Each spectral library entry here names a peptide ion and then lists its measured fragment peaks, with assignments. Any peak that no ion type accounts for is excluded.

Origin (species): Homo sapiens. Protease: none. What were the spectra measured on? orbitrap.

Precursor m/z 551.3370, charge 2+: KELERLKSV
84.082:3394 [imm K-NH3]
86.097:321 [imm L/I]
101.108:317 [a1+]
102.056:126 [imm E]
118.087:139 [y1+]
205.119:590 [y2+]
240.135:699 [b2-H2O+]
241.117:264 [b2-NH3+]
258.146:151 [b2+]
333.215:123 [y3+]
484.287:206 [b8-NH3++]
492.798:342 [b8++]
542.331:359 [prec-H2O++]
602.401:312 [y5+]
656.379:164 [b5+]
731.440:669 [y6+]
769.459:811 [b6+]
844.527:3523 [y7+]
880.534:912 [b7-NH3+]
897.552:2466 [b7+]
955.563:477 [y8-H2O+]
973.567:3489 [y8+]
1101.668:10000 [prec+]
Certainty: 0.99

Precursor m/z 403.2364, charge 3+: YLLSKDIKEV
84.081:1355 [imm K-NH3]
86.097:4329 [imm L/I]
118.087:509 [y1+]
136.076:10000 [imm Y]
173.129:393 [internal LS-CO]
183.113:405 [internal LS-H2O]
201.125:454 [internal LS]
216.135:547 [internal SK]
229.119:1405 [y2-H2O+]
249.161:3577 [a2+]
277.155:707 [b2+]
331.162:295 [internal SKD]
366.220:305 [y6++]
444.247:922 [internal LSKD]
486.256:324 [internal DIKE]
488.309:486 [y4+]
522.822:549 [y9++]
603.334:594 [y5+]
713.422:530 [y6-H2O+]
731.430:708 [y6+]
818.460:2839 [y7+]
931.554:1813 [y8+]
Certainty: 0.99

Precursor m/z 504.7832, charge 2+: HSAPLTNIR
70.064:1292 [imm P]
74.061:775 [imm T]
86.097:1708 [imm L/I]
110.072:10000 [imm H]
175.119:1334 [y1+]
197.104:648 [a2+]
207.088:450 [b2-H2O+]
225.098:4287 [b2+]
278.125:545 [b3-H2O+]
296.136:988 [b3+]
696.408:325 [y6-NH3+]
713.431:6777 [y6+]
784.468:5596 [y7+]
871.501:7036 [y8+]
1008.560:5645 [prec+]
Certainty: 0.99

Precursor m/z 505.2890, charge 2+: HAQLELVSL
72.082:7251 [imm V]
86.097:10000 [imm L/I]
102.056:483 [imm E]
110.072:1132 [imm H]
132.102:4695 [y1+]
187.108:815 [internal VS]
201.124:1429 [y2-H2O+]
209.105:779 [b2+]
219.134:8027 [y2+]
290.149:576 [b5++]
319.153:694 [b3-H2O+]
337.163:944 [b3+]
450.249:1588 [b4+]
579.290:6128 [b5+]
692.373:7534 [b6+]
763.446:684 [a7+]
791.441:1742 [b7+]
Certainty: 0.99

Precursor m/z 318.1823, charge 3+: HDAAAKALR
84.082:5472 [imm K-NH3]
86.097:1356 [imm L/I]
88.040:1155 [imm D]
110.072:9243 [imm H]
175.120:4522 [y1+]
235.659:1019 [y4-NH3++]
253.093:3330 [b2+]
288.204:2311 [y2+]
306.124:1125 [b3-H2O+]
324.131:2729 [b3+]
359.240:10000 [y3+]
395.167:5068 [b4+]
438.207:952 [a5+]
466.205:2034 [b5+]
487.337:2716 [y4+]
558.373:1162 [y5+]
815.475:1393 [y8+]
Certainty: 0.99

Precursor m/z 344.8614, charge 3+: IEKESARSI
84.045:452 [imm E-H2O]
84.081:2198 [imm K-NH3]
86.097:10000 [imm L/I]
102.056:980 [imm E]
159.077:532 [internal SA]
201.124:335 [y2-H2O+]
215.139:294 [a2+]
307.165:542 [y8+++]
375.234:417 [y3+]
387.208:331 [y7-NH3++]
446.273:948 [y4+]
533.308:3203 [y5+]
644.333:884 [y6-H2O+]
662.347:4854 [y6+]
790.446:1381 [y7+]
883.458:865 [b8-H2O+]
901.476:4939 [b8+]
919.485:1417 [y8+]
Certainty: 0.99